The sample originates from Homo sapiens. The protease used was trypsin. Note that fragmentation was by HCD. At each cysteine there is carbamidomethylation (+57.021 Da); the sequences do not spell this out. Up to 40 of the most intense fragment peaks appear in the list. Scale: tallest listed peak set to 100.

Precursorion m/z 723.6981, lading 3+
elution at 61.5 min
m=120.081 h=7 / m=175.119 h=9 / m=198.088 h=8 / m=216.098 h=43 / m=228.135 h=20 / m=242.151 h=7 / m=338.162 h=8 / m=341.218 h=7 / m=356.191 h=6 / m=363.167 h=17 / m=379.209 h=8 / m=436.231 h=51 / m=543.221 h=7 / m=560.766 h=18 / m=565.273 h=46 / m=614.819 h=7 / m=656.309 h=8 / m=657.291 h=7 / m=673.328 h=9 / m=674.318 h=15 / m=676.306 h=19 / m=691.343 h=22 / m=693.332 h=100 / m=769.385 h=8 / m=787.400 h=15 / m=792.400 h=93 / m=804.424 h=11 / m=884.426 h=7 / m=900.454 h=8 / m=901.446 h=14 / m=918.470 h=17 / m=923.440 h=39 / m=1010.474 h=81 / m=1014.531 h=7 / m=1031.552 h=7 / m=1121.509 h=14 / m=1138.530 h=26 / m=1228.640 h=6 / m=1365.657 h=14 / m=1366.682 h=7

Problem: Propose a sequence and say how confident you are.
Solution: TNFTNLLGGLQSMVQEGGFR (prob. 99%)

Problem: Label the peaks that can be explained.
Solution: 120.081: imm F, 175.119: y1, 198.088: b2-H2O, 216.098: b2, 228.135: internal-NL, 242.151: internal-LQ, 338.162: y6-H2O²⁺, 341.218: internal-NLL, 356.191: internal-GGLQ, 363.167: b3, 379.209: y3, 436.231: y4, 560.766: y10-H2O²⁺, 565.273: y5, 673.328: b6-H2O, 674.318: b6-NH3, 676.306: y6-NH3, 691.343: b6, 693.332: y6, 787.400: b7-NH3, 792.400: y7, 804.424: b7, 900.454: b9-H2O, 901.446: b9-NH3, 918.470: b9, 923.440: y8, 1010.474: y9, 1014.531: b10-NH3, 1031.552: b10, 1121.509: y10-NH3, 1138.530: y10, 1228.640: b12-H2O, 1365.657: y13

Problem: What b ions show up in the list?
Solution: b2, b3, b6, b7, b9 and b10.

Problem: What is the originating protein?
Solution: Mitochondrial carrier protein SCaMC-3L (SLC25A41, Q8N5S1), residues 127 to 146.

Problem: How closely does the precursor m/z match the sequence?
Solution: That is an error of +1.9 ppm, since the calculated m/z is 723.6968.

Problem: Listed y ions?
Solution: y1, y3, y4, y5, y6, y7, y8, y9, y10 and y13.